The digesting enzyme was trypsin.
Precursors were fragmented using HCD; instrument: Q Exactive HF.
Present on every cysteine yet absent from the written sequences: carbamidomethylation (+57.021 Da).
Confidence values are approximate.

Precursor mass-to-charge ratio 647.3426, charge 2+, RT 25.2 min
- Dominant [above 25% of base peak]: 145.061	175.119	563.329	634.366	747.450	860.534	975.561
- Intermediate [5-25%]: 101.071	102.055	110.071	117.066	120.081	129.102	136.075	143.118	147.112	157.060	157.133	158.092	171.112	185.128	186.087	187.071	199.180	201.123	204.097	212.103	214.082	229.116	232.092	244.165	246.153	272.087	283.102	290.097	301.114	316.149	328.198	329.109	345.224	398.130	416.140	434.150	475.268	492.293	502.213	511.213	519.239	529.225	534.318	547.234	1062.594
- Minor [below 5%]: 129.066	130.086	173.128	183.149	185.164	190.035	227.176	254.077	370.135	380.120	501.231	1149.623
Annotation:
175.119 y1 +R
345.224 y3 +GI
492.293 y4 +F
563.329 y5 +A
634.366 y6 +A
747.450 y7 +L
860.534 y8 +L
975.561 y9 +D
1062.594 y10 +S
1149.623 y11 +S
145.061 b2 +SG
232.092 b3 +S
434.150 b5 +SD
547.234 b6 +L
158.092 y1-NH3
328.198 y3-NH3
475.268 y4-NH3
214.082 b3-H2O
301.114 b4-H2O
416.140 b5-H2O
529.225 b6-H2O
117.066 a2
204.097 a3
519.239 a6
143.118 int. GI-CO
157.133 int. LA-CO
171.112 int. GI
185.128 int. LA
199.180 int. LL-CO
201.123 int. DL-CO
227.176 int. LL
229.116 int. DL
272.087 int. SSD-H2O
290.097 int. SSD
316.149 int. SDL
120.081 F immonium
Suggested sequence: SGSSDLLAAFGIR - 99%
PTMs: none; Elemental formula: C56H92N16O19; Explained intensity: 77%; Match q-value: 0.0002; Neutral mass: 1292.671 Da